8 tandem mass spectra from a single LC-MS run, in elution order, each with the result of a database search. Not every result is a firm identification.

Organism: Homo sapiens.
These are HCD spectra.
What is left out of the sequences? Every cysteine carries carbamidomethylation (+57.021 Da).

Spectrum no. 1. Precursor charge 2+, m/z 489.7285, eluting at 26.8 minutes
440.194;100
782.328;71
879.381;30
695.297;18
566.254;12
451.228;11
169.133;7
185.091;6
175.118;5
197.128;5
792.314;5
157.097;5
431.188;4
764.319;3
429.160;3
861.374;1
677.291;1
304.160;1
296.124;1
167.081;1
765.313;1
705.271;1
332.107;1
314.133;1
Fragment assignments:
| m/z | ion |
|---|---|
| 175.118 | y1 |
| 304.160 | y2 |
| 451.228 | y3 |
| 566.254 | y4 |
| 695.297 | y5 |
| 782.328 | y6 |
| 879.381 | y7 |
| 440.194 | y7++ |
| 197.128 | b2 |
| 677.291 | y5-H2O |
| 764.319 | y6-H2O |
| 861.374 | y7-H2O |
| 431.188 | y7-H2O++ |
| 169.133 | a2 |
| 157.097 | int. PS-CO |
| 167.081 | int. PS-H2O |
| 185.091 | int. PS |
| 296.124 | int. PSE-H2O |
| 314.133 | int. PSE |
| 332.107 | int. SED |
| 429.160 | int. PSED |
| 705.271 | int. PSEDFE |
Match: VPSEDFER
Posterior probability: 0.99
Close rivals: -

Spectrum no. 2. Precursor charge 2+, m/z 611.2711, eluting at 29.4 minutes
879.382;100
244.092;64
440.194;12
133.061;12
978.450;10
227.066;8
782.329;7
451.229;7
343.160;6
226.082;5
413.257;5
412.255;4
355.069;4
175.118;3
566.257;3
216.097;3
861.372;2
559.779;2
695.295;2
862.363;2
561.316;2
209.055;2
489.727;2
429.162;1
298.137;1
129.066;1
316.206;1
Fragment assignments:
| m/z | ion |
|---|---|
| 175.118 | y1 |
| 451.229 | y3 |
| 566.257 | y4 |
| 695.295 | y5 |
| 782.329 | y6 |
| 879.382 | y7 |
| 440.194 | y7++ |
| 978.450 | y8 |
| 489.727 | y8++ |
| 244.092 | b2 |
| 343.160 | b3 |
| 861.372 | y7-H2O |
| 862.363 | y7-NH3 |
| 226.082 | b2-H2O |
| 227.066 | b2-NH3 |
| 216.097 | a2 |
| 429.162 | int. PSED |
Match: N[+0.9840]QVPSEDFER
Posterior probability: 0.70
Close rivals: NQ[+0.9840]VPSEDFER 0.25
These differ only in where the modification sits.

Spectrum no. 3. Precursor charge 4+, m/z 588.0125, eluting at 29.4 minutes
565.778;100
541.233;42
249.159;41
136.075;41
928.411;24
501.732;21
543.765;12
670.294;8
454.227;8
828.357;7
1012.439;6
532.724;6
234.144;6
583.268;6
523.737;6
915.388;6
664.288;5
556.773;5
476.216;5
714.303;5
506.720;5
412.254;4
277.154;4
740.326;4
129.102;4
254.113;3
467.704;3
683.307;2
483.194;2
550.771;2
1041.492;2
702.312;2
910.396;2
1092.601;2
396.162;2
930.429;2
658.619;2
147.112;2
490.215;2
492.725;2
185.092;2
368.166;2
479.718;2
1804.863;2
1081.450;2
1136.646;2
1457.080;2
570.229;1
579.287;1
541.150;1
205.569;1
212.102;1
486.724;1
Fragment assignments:
| m/z | ion |
|---|---|
| 147.112 | y1 |
| 234.144 | y2 |
| 454.227 | y4 |
| 583.268 | y5 |
| 714.303 | y6 |
| 828.357 | y7 |
| 915.388 | y8 |
| 1012.439 | y9 |
| 506.720 | y9++ |
| 277.154 | b2 |
| 129.102 | y1-H2O |
| 1081.450 | y10-H2O |
| 541.233 | y10-H2O++ |
| 249.159 | a2 |
| 185.092 | int. SP |
| 396.162 | int. GSNH |
| 136.075 | imm(Y) |
Match: YIGSNHSSLGSM[+15.9949]SPSNMEGYSK
Posterior probability: 0.90
Close rivals: -

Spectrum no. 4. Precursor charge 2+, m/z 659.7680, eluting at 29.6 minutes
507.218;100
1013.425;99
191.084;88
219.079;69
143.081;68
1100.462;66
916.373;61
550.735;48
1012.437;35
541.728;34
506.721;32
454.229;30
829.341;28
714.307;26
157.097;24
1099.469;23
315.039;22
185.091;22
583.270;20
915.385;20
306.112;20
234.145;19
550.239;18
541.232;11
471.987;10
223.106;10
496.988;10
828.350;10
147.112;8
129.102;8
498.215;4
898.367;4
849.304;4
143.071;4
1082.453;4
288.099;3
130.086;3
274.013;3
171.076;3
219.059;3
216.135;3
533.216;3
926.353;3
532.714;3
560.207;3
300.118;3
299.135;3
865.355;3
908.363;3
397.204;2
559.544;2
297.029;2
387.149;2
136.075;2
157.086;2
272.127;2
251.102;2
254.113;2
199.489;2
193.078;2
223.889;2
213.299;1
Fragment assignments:
| m/z | ion |
|---|---|
| 147.112 | y1 |
| 234.145 | y2 |
| 397.204 | y3 |
| 454.229 | y4 |
| 583.270 | y5 |
| 714.307 | y6 |
| 829.341 | y7 |
| 916.373 | y8 |
| 1013.425 | y9 |
| 507.218 | y9++ |
| 1100.462 | y10 |
| 550.735 | y10++ |
| 219.079 | b2 |
| 306.112 | b3 |
| 129.102 | y1-H2O |
| 130.086 | y1-NH3 |
| 216.135 | y2-H2O |
| 898.367 | y8-H2O |
| 498.215 | y9-H2O++ |
| 1082.453 | y10-H2O |
| 541.728 | y10-H2O++ |
| 288.099 | b3-H2O |
| 191.084 | a2 |
| 157.097 | int. SP-CO |
| 185.091 | int. SP |
| 223.106 | int. YS-CO |
| 251.102 | int. YS |
| 300.118 | int. PSN[+0.9840] |
| 387.149 | int. SPSN[+0.9840] |
| 136.075 | imm(Y) |
Match: SMSPSN[+0.9840]MEGYSK
Posterior probability: 0.99
Close rivals: -

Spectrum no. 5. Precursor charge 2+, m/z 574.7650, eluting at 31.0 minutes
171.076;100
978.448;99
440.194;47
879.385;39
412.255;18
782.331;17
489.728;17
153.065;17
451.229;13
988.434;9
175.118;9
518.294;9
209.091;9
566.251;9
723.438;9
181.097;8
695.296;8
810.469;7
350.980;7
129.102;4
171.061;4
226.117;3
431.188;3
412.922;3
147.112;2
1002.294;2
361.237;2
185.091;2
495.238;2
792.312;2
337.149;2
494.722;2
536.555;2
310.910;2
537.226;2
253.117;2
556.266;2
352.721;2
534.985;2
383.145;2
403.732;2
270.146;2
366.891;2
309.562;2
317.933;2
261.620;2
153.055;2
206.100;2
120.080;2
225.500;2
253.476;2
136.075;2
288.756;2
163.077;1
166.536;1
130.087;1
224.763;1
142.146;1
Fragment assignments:
| m/z | ion |
|---|---|
| 175.118 | y1 |
| 451.229 | y3 |
| 566.251 | y4 |
| 695.296 | y5 |
| 782.331 | y6 |
| 879.385 | y7 |
| 440.194 | y7++ |
| 978.448 | y8 |
| 489.728 | y8++ |
| 171.076 | b1 |
| 270.146 | b2 |
| 431.188 | y7-H2O++ |
| 253.117 | b2-NH3 |
| 185.091 | int. PS |
| 120.080 | imm(F) |
Match: [+42.0106]-QVPSEDFER
Posterior probability: 0.99
Close rivals: -

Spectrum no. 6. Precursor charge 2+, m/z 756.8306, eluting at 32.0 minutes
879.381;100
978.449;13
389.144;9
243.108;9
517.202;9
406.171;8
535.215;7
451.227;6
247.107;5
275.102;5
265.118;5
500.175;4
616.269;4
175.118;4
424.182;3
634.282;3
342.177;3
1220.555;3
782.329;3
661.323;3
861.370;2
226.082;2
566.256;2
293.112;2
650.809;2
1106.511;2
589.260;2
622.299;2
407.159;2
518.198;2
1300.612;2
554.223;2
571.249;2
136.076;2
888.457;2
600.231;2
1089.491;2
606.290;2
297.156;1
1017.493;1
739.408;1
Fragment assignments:
| m/z | ion |
|---|---|
| 175.118 | y1 |
| 451.227 | y3 |
| 566.256 | y4 |
| 782.329 | y6 |
| 879.381 | y7 |
| 978.449 | y8 |
| 1106.511 | y9 |
| 1220.555 | y10 |
| 293.112 | b2 |
| 407.159 | b3 |
| 535.215 | b4 |
| 634.282 | b5 |
| 861.370 | y7-H2O |
| 1089.491 | y9-NH3 |
| 275.102 | b2-H2O |
| 389.144 | b3-H2O |
| 517.202 | b4-H2O |
| 616.269 | b5-H2O |
| 265.118 | a2 |
| 606.290 | a5 |
| 243.108 | int. NQ |
| 342.177 | int. NQV |
| 406.171 | int. YNQ |
| 136.076 | imm(Y) |
Match: Q[+0.9840]YNQVPSEDFER
Posterior probability: 0.99
Close rivals: -

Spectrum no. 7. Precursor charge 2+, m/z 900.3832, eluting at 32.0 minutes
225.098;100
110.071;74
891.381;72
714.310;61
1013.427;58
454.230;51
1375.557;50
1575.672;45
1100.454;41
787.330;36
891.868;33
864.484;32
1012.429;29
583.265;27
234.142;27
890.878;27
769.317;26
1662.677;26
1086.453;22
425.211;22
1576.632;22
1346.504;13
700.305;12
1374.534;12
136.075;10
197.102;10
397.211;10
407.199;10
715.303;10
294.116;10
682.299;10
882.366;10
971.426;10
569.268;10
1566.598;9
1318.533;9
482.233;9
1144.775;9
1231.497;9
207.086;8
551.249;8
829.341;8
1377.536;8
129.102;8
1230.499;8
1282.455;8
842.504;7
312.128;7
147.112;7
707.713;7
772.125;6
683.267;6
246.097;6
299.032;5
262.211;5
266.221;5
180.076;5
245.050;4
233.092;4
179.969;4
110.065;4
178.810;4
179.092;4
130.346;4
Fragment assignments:
| m/z | ion |
|---|---|
| 147.112 | y1 |
| 234.142 | y2 |
| 397.211 | y3 |
| 454.230 | y4 |
| 583.265 | y5 |
| 714.310 | y6 |
| 829.341 | y7 |
| 1013.427 | y9 |
| 1100.454 | y10 |
| 1231.497 | y11 |
| 1318.533 | y12 |
| 1375.557 | y13 |
| 1575.672 | y15 |
| 1662.677 | y16 |
| 225.098 | b2 |
| 312.128 | b3 |
| 425.211 | b4 |
| 482.233 | b5 |
| 569.268 | b6 |
| 700.305 | b7 |
| 787.330 | b8 |
| 971.426 | b10 |
| 1086.453 | b11 |
| 1566.598 | b15 |
| 129.102 | y1-H2O |
| 207.086 | b2-H2O |
| 294.116 | b3-H2O |
| 407.199 | b4-H2O |
| 551.249 | b6-H2O |
| 682.299 | b7-H2O |
| 769.317 | b8-H2O |
| 197.102 | a2 |
| 891.381 | parent-H2O++ |
| 891.868 | parent-NH3++ |
| 110.071 | imm(H) |
| 136.075 | imm(Y) |
Match: HSSLGSMSPSN[+0.9840]MEGYSK
Posterior probability: 0.99
Close rivals: -

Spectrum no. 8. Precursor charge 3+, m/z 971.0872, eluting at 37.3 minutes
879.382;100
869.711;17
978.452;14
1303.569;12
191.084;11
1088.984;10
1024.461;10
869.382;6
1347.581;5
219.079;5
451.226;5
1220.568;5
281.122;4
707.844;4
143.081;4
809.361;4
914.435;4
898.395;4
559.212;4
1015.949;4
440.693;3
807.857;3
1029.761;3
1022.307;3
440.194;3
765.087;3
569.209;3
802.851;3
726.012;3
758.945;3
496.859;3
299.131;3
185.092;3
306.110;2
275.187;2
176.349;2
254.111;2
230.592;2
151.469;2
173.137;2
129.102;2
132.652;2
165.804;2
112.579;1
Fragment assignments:
| m/z | ion |
|---|---|
| 451.226 | y3 |
| 879.382 | y7 |
| 440.194 | y7++ |
| 978.452 | y8 |
| 1220.568 | y10 |
| 914.435 | y15++ |
| 1024.461 | y17++ |
| 1088.984 | y18++ |
| 1303.569 | y22++ |
| 869.382 | y22+++ |
| 898.395 | y23+++ |
| 219.079 | b2 |
| 306.110 | b3 |
| 1015.949 | y17-NH3++ |
| 191.084 | a2 |
| 185.092 | int. SP |
| 281.122 | int. PSN-H2O |
| 299.131 | int. PSN |
| 559.212 | int. PSNME |
| 440.693 | y7++ isotope |
| 869.711 | y22+++ isotope |
Match: SMSPSNMEGYSKTQYNQVPSEDFER
Posterior probability: 0.90
Close rivals: -